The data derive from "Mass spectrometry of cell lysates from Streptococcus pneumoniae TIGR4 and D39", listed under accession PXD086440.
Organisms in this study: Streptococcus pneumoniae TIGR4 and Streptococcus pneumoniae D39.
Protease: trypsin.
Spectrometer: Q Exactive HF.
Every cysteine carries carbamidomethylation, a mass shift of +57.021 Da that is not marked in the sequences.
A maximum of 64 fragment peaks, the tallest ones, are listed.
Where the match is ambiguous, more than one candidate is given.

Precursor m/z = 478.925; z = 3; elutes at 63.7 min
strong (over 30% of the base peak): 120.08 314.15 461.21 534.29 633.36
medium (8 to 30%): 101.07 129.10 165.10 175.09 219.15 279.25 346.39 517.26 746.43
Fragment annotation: 534.29: y5, 633.36: y6, 746.43: y7, 314.15: b3, 461.21: b4, 129.10: y1-H2O, 517.26: y5-NH3, 101.07: Imm-Q, 120.08: Imm-F
Putative peptide: NAQFVELVNTTAK (90%)
Modified residues: none
Chemical formula: C63H103N17O21
Monoisotopic mass: 1433.7514 Da
Bond coverage: 5 of 12
Protein's organism: Streptococcus pneumoniae
Measured neutral mass: 1433.753 Da